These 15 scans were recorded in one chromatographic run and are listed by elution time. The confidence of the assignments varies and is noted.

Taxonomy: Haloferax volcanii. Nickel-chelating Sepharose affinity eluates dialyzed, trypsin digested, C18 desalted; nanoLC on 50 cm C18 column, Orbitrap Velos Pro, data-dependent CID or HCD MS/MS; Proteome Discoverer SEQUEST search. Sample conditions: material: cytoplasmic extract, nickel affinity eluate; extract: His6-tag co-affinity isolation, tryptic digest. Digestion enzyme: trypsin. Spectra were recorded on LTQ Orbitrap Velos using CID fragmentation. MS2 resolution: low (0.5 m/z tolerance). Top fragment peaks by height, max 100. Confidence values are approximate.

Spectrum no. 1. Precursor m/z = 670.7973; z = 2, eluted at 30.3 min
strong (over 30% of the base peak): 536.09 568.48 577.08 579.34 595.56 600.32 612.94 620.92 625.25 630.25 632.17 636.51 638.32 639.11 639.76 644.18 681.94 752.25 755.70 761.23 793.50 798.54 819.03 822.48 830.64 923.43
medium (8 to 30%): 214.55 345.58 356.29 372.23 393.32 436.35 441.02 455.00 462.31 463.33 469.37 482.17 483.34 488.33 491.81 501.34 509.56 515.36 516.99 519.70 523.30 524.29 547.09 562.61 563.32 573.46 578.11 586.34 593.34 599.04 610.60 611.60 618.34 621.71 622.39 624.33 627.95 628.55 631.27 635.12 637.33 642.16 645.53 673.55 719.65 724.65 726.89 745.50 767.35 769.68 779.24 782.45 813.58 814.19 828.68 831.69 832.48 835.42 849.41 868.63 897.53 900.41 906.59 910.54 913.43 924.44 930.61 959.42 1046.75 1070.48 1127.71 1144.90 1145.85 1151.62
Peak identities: 501.34 -> b5-H2O, 536.09 -> y9 2+, 579.34 -> y5, 822.48 -> y7, 923.43 -> y8, 924.44 -> y8 isotope, 1070.48 -> y9, 1127.71 -> y10
Match: VNGFTNEM(ox)AADR
Estimated probability: 90%
Matched intensity: 12%

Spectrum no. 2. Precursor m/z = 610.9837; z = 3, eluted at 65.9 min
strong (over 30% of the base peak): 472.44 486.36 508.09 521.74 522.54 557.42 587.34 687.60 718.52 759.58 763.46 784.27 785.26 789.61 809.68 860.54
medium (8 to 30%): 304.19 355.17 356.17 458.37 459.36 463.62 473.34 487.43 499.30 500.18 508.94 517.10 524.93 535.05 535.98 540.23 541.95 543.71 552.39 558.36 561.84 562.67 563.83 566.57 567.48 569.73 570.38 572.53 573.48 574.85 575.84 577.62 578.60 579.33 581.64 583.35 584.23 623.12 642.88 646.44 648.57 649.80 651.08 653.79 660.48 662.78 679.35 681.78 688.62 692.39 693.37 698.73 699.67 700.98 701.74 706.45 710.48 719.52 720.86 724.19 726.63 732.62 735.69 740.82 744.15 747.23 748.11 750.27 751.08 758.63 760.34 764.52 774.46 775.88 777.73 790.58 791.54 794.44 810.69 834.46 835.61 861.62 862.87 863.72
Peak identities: 458.37 -> y4, 486.36 -> b9 2+, 499.30 -> y9 2+, 521.74 -> b10 2+, 535.05 -> y10 2+, 557.42 -> b11 2+, 587.34 -> y5, 687.60 -> b13 2+, 718.52 -> y6, 719.52 -> y6 isotope, 744.15 -> b14 2+, 763.46 -> b7, 764.52 -> b7 isotope, 789.61 -> y7, 790.58 -> y7 isotope, 809.68 -> y14 2+, 834.46 -> b8, 835.61 -> b8 isotope, 860.54 -> y8, 861.62 -> y8 isotope
Match: GGVTYREAHAAMELVAR
Estimated probability: 99%
Matched intensity: 36%

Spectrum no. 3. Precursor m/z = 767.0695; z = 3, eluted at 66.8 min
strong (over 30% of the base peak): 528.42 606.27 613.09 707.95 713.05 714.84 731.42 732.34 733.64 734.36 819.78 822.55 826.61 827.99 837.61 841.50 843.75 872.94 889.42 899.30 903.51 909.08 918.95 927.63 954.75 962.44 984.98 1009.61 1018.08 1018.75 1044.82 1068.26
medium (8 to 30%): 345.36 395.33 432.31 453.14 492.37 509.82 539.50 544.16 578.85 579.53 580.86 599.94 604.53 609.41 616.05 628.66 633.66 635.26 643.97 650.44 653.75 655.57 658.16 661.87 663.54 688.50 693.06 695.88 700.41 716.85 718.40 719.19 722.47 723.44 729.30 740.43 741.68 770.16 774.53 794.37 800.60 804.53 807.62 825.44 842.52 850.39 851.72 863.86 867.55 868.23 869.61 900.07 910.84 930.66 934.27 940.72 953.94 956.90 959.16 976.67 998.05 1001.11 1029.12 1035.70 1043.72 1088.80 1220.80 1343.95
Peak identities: 628.66 -> y11 2+, 633.66 -> b6, 729.30 -> b14 2+, 843.75 -> y7, 956.90 -> y8, 962.44 -> b18 2+, 984.98 -> y18 2+, 1043.72 -> y9, 1044.82 -> b10, 1343.95 -> b13
Match: (ac)-STTDDAVRVGVLSLHNSKETK
Estimated probability: 35%

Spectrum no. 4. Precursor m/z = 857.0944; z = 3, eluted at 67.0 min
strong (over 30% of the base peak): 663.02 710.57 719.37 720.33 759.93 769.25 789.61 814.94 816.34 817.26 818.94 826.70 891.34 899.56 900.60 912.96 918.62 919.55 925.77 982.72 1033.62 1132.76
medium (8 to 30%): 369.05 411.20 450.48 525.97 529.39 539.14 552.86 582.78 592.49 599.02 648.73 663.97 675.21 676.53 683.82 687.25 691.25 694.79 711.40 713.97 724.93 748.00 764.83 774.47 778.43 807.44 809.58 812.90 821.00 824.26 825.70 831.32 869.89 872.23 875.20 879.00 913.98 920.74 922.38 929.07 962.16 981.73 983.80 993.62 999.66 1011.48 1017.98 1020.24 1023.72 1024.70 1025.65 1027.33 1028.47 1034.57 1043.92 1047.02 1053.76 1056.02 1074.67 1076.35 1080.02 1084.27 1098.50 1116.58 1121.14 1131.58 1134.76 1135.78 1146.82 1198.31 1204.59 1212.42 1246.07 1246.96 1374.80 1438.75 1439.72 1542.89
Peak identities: 450.48 -> b8 2+, 529.39 -> y5-H2O, 663.02 -> b12 2+, 710.57 -> b13-H2O 2+, 719.37 -> b13 2+, 769.25 -> b14 2+, 789.61 -> y8, 826.70 -> b15 2+, 891.34 -> b16 2+, 899.56 -> b8, 900.60 -> y17 2+, 918.62 -> y9, 919.55 -> b17 2+, 929.07 -> y18 2+, 1033.62 -> y10, 1034.57 -> y10 isotope, 1132.76 -> y11, 1146.82 -> b22 2+, 1212.42 -> b23 2+, 1374.80 -> y13
Match: GYIKHNGEPAQEIVDEGQGVAVMK
Estimated probability: 99%
Matched intensity: 33%

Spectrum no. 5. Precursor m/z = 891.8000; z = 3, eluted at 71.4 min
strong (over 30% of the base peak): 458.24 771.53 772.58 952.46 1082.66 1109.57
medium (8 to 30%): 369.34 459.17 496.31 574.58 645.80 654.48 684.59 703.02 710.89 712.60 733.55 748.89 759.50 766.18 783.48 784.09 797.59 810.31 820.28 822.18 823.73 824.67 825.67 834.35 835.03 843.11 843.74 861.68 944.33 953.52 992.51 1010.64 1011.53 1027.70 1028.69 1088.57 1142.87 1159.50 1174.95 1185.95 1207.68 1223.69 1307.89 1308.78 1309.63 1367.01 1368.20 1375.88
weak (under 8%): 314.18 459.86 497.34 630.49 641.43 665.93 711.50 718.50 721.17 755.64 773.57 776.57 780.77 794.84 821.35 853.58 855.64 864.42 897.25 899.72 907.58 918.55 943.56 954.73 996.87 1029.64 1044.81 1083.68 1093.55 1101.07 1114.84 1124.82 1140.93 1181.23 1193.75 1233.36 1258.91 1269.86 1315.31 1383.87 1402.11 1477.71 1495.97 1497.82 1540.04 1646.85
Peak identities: 369.34 -> y3-H2O, 458.24 -> y4, 459.17 -> y4 isotope, 574.58 -> y15 3+, 654.48 -> b12 2+, 703.02 -> b13 2+, 748.89 -> y13 2+, 771.53 -> y7, 772.58 -> y7 isotope, 783.48 -> y20 3+, 899.72 -> y8, 952.46 -> b17 2+, 1010.64 -> y9-NH3, 1011.53 -> y9-NH3 isotope, 1027.70 -> y9, 1124.82 -> y19 2+, 1140.93 -> y10, 1193.75 -> b22 2+, 1269.86 -> y11, 1307.89 -> b12, 1367.01 -> y12, 1368.20 -> y12 isotope, 1495.97 -> y13, 1646.85 -> b15
Match: GPGDVRIEEKPEPELQQPTDAVIR
Estimated probability: 99%
Matched intensity: 36%

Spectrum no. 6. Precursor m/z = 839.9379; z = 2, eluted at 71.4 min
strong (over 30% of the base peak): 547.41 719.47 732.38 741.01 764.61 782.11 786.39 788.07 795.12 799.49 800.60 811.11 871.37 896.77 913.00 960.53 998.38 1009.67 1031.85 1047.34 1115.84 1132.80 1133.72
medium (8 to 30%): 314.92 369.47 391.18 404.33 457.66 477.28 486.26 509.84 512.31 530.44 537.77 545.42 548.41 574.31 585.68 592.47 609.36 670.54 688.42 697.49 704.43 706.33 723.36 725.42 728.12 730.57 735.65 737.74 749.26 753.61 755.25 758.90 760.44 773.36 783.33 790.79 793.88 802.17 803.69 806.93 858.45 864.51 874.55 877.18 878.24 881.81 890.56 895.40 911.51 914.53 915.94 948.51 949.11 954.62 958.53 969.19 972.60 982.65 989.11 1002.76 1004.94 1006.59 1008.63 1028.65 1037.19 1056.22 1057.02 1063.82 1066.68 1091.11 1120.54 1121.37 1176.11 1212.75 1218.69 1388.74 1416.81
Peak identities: 404.33 -> a4, 547.41 -> b5, 548.41 -> b5 isotope, 697.49 -> y7, 895.40 -> b8, 1132.80 -> y11, 1133.72 -> y11 isotope, 1388.74 -> b14-NH3
Match: ARGFDQYGSPVGGLVR
Estimated probability: 85%
Matched intensity: 12%

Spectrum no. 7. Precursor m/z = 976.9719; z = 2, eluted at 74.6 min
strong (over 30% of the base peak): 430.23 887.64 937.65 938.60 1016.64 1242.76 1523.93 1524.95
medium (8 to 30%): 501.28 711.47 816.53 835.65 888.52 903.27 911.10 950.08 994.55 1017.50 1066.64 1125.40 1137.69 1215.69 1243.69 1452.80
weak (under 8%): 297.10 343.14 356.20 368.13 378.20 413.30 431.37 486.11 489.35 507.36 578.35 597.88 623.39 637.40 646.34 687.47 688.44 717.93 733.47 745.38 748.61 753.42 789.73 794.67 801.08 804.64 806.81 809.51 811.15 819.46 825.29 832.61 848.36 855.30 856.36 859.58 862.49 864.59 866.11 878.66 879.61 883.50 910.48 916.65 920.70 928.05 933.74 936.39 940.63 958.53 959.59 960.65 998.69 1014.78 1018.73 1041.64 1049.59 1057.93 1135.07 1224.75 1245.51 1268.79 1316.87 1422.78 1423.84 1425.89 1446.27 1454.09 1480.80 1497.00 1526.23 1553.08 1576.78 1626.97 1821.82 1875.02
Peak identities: 413.30 -> y4-NH3, 430.23 -> y4, 431.37 -> y4 isotope, 501.28 -> y5, 687.47 -> b7, 688.44 -> b7 isotope, 711.47 -> y7, 816.53 -> b8, 887.64 -> b9, 888.52 -> b9 isotope, 937.65 -> y9, 938.60 -> y9 isotope, 998.69 -> b10-H2O, 1016.64 -> b10, 1017.50 -> b10 isotope, 1049.59 -> y10-NH3, 1066.64 -> y10, 1137.69 -> y11, 1224.75 -> b12-H2O, 1242.76 -> b12, 1243.69 -> b12 isotope, 1422.78 -> y13, 1423.84 -> y13 isotope, 1452.80 -> b14, 1523.93 -> b15, 1524.95 -> b15 isotope
Match: GITGAMREAEPEPLAPQAD
Estimated probability: 99%
Matched intensity: 67%

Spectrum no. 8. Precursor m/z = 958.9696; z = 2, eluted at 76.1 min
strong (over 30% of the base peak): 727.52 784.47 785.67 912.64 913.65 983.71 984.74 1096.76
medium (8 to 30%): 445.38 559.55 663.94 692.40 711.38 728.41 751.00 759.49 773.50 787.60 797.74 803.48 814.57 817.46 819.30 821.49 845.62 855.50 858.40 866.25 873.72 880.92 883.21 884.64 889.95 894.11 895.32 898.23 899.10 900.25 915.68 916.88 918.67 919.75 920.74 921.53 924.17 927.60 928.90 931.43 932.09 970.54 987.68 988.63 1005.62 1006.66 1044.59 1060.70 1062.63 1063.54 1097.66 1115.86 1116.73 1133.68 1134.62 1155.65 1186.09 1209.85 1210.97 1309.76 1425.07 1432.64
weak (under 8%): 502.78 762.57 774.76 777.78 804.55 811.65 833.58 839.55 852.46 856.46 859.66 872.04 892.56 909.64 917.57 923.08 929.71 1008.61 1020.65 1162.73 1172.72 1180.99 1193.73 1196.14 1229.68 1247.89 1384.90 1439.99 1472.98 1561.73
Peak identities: 445.38 -> y4, 559.55 -> y6, 727.52 -> y8, 728.41 -> y8 isotope, 784.47 -> y9, 785.67 -> y9 isotope, 803.48 -> b7-H2O, 821.49 -> b7, 855.50 -> y10, 856.46 -> y10 isotope, 912.64 -> y11, 913.65 -> y11 isotope, 917.57 -> b8-NH3, 983.71 -> y12, 984.74 -> y12 isotope, 987.68 -> b9-H2O, 988.63 -> b9-NH3, 1005.62 -> b9, 1006.66 -> b9 isotope, 1044.59 -> b10-H2O, 1062.63 -> b10, 1063.54 -> b10 isotope, 1096.76 -> y13, 1097.66 -> y13 isotope, 1116.73 -> b11-NH3, 1133.68 -> b11, 1134.62 -> b11 isotope, 1162.73 -> a12, 1172.72 -> b12-H2O, 1209.85 -> y14, 1472.98 -> b16
Match: TDNYDVIIAGAGPAGGQAAR
Estimated probability: 90%
Matched intensity: 51%

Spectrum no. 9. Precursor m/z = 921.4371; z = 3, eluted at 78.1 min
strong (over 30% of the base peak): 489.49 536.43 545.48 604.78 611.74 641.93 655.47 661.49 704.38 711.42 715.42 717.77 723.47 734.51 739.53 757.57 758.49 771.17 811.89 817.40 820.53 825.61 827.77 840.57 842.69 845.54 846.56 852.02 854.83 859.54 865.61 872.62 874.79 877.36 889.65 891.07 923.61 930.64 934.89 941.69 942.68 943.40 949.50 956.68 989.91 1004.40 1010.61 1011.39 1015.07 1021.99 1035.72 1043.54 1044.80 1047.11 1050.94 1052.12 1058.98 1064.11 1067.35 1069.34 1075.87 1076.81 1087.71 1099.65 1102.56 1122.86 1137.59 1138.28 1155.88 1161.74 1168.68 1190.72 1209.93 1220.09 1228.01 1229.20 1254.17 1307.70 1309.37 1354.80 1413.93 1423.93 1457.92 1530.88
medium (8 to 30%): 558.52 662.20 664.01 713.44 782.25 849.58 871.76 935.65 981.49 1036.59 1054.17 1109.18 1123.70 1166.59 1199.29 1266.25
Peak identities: 489.49 -> y4, 717.77 -> y6, 827.77 -> b7, 846.56 -> y7, 941.69 -> b8, 942.68 -> b8 isotope, 1075.87 -> y20 2+, 1122.86 -> y9, 1123.70 -> y9 isotope, 1423.93 -> y12
Match: SSDHWLTNAAKGASVDEFELDDRAK
Estimated probability: 40%

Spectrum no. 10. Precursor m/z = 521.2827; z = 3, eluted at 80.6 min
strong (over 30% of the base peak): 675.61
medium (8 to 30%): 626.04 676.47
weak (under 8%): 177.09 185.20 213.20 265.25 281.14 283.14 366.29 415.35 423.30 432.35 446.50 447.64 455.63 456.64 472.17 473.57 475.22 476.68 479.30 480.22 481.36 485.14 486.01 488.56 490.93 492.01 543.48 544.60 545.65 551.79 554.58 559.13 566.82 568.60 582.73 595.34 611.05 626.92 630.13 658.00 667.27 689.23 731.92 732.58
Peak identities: 185.20 -> a2, 213.20 -> b2, 488.56 -> y13 3+, 568.60 -> y10 2+, 626.04 -> y11 2+, 675.61 -> y12 2+, 731.92 -> y13 2+
Match: VLVDDFGREVTGVR
Estimated probability: 90%
Matched intensity: 66%

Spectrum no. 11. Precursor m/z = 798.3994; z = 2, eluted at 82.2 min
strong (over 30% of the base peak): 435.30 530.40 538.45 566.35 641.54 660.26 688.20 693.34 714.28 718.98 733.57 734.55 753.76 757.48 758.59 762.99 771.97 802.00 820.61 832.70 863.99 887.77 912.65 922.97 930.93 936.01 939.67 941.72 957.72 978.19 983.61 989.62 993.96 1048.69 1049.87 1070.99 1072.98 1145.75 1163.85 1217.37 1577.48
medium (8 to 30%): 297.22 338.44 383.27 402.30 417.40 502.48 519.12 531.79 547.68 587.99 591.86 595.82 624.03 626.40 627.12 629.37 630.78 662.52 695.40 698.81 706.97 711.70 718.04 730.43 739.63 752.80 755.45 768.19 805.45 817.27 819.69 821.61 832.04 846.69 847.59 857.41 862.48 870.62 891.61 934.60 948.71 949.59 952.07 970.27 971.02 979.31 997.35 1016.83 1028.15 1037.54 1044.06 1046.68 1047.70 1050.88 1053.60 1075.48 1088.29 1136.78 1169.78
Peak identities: 417.40 -> y4-NH3, 547.68 -> y5, 629.37 -> b6-H2O, 662.52 -> y6, 733.57 -> y7, 820.61 -> y8, 821.61 -> y8 isotope, 934.60 -> b9, 949.59 -> y9, 1048.69 -> y10, 1049.87 -> y10 isotope
Match: EFATVVESADLSATR
Estimated probability: 90%
Matched intensity: 12%

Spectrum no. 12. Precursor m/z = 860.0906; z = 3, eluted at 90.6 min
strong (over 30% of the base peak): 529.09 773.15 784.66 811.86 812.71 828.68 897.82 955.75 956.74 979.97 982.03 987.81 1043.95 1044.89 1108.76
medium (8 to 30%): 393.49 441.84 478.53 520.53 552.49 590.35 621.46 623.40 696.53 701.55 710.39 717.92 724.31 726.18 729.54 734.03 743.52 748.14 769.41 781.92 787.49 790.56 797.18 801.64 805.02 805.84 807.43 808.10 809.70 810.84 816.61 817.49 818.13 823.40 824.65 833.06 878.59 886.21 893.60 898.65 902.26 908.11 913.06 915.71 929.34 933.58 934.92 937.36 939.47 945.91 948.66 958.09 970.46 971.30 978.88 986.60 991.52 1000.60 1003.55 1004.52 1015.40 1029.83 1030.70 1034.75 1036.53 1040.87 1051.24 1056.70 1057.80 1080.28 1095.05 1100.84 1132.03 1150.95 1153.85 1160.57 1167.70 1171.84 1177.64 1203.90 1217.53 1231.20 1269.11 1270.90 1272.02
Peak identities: 393.49 -> y3, 529.09 -> y9 2+, 621.46 -> b5, 773.15 -> y19 3+, 784.66 -> b6, 801.64 -> y6, 816.61 -> y14 2+, 955.75 -> y8, 956.74 -> y8 isotope, 979.97 -> y16 2+, 1043.95 -> y17 2+, 1056.70 -> y9, 1171.84 -> y10, 1270.90 -> y11, 1272.02 -> y11 isotope
Match: FDTEKYYFTIVDTPGHRDFVK
Estimated probability: 98%
Matched intensity: 25%

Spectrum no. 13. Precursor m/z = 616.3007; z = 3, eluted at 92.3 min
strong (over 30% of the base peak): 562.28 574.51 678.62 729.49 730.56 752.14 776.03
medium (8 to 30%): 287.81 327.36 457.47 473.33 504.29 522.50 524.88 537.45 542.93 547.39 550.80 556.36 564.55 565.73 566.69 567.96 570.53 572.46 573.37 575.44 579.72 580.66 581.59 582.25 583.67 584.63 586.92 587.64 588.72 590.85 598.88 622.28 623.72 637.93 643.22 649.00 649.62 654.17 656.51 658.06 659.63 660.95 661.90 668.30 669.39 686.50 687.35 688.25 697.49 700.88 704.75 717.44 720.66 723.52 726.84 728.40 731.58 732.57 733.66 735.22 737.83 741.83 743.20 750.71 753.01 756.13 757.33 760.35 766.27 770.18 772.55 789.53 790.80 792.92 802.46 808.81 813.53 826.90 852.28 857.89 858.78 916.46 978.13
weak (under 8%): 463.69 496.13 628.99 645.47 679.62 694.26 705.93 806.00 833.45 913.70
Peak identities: 473.33 -> y5, 537.45 -> b10 2+, 570.53 -> y11 2+, 574.51 -> y6, 575.44 -> y6 isotope, 678.62 -> y13 2+, 752.14 -> y14 2+
Match: SGSLFDTIDHTVTSPGGR
Estimated probability: 98%
Matched intensity: 16%

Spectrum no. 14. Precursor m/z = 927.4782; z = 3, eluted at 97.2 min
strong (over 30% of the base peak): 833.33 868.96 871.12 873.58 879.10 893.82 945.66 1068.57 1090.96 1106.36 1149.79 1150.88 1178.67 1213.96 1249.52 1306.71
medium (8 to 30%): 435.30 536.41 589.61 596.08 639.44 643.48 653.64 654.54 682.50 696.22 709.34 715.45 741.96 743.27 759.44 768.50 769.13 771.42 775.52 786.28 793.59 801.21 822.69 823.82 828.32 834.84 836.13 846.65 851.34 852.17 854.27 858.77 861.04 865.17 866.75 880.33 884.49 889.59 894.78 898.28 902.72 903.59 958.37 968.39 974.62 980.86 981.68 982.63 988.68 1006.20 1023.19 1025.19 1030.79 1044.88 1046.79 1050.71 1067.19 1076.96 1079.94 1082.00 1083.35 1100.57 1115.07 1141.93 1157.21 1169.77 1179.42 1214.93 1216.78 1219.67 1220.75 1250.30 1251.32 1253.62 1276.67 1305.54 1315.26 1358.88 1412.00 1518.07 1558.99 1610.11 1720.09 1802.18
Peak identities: 589.61 -> y5-NH3, 822.69 -> y7, 823.82 -> y7 isotope, 833.33 -> y24 3+, 871.12 -> y25 3+, 893.82 -> y8, 894.78 -> y8 isotope, 902.72 -> y17 2+, 980.86 -> y9, 981.68 -> y9 isotope, 1030.79 -> b11-H2O, 1079.94 -> y10, 1149.79 -> y21 2+, 1213.96 -> y23 2+, 1249.52 -> y24 2+, 1518.07 -> b15
Match: AVLAAGYSDEAVVRDALVSADTKATMR
Estimated probability: 90%
Matched intensity: 24%

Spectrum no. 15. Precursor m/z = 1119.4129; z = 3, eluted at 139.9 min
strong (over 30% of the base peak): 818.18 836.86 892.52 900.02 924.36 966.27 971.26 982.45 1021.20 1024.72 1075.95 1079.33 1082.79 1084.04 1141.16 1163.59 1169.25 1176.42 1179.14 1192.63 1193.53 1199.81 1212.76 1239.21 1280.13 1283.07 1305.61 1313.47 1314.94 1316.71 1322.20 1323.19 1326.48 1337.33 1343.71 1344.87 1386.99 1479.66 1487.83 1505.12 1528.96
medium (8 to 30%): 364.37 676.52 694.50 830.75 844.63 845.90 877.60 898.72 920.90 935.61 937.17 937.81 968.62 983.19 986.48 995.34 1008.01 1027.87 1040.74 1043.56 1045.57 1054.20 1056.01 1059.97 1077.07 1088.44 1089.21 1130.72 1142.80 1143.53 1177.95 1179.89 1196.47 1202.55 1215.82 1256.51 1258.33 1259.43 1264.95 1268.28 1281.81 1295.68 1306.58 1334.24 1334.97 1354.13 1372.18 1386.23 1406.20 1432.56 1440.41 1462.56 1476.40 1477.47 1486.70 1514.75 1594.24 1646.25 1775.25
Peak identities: no ion series assigned
Match: none found